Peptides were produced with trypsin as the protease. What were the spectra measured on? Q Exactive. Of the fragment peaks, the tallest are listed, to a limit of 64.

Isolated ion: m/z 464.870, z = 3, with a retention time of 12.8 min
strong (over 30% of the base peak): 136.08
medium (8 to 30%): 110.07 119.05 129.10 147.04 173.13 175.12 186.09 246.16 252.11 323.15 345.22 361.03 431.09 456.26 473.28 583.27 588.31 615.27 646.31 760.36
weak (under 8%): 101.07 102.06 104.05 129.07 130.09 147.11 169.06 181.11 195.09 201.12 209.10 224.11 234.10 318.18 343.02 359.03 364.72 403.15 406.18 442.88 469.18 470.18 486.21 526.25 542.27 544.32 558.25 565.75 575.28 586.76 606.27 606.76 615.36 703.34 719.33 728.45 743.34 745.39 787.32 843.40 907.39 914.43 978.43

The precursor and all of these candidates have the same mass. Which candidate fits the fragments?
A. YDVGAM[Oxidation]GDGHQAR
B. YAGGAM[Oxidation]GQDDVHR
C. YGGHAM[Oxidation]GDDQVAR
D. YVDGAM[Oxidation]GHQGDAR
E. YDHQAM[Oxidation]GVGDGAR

Candidate C.

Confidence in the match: 99%
Matched peaks:
y1+ 175.12
y2+ 246.16
y3+ 345.22
y4+ 473.28
y5+ 588.31
y6+ 703.34
y7+ 760.36
y8+ 907.39
y9+ 978.43
y10++ 558.25
y11++ 586.76
y12++ 615.27
b5+ 486.21
b8++ 403.15
y4-NH3+ 456.26
y8-CH4SO+ 843.40
y9-CH4SO+ 914.43
y10-CH4SO++ 526.25
y12-CH4SO++ 583.27
y12-H2O++ 606.27
y12-NH3++ 606.76
int(HA-CO) 181.11
int(GH) 195.09
int(HA) 209.10
int(GGH) 252.11
int(GGHA) 323.15
Q immonium 101.07
M immonium 104.05
H immonium 110.07
Y immonium 136.08